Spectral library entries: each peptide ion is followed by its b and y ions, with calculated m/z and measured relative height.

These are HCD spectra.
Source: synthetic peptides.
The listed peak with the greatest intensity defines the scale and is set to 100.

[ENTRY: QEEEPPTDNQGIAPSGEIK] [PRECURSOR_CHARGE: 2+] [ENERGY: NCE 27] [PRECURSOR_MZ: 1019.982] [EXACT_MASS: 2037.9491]
  147.113|1 = y1
  258.108|5 = b2
  260.197|3 = y2
  387.151|5 = b3
  446.261|2 = y4
  516.194|14 = b4
  533.293|1 = y5
  613.246|2 = b5
  630.346|28 = y6
  701.383|22 = y7
  710.299|1 = b6
  713.862|2 = y14 2+
  762.389|100 = y15 2+
  826.910|2 = y16 2+
  871.488|6 = y9
  926.374|2 = b8
  999.547|2 = y10
  1113.590|7 = y11
  1168.475|1 = b10
  1228.617|3 = y12
  1329.664|2 = y13
  1338.581|4 = b12
  1409.618|5 = b13
  1426.717|8 = y14
  1523.770|38 = y15
  1652.813|3 = y16
  1781.855|1 = y17

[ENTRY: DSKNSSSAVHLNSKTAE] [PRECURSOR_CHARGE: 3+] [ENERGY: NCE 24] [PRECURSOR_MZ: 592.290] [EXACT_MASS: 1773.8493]
  507.236|50 = b10 2+
  722.855|100 = y14 2+

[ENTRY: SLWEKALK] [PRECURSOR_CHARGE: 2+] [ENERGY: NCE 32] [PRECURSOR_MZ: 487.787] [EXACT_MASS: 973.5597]
  147.113|16 = y1
  201.123|17 = b2
  260.197|8 = y2
  331.234|14 = y3
  387.203|5 = b3
  387.729|30 = y6 2+
  459.329|20 = y4
  588.372|37 = y5
  644.340|1 = b5
  715.377|10 = b6
  774.451|100 = y6
  828.461|3 = b7
  887.535|2 = y7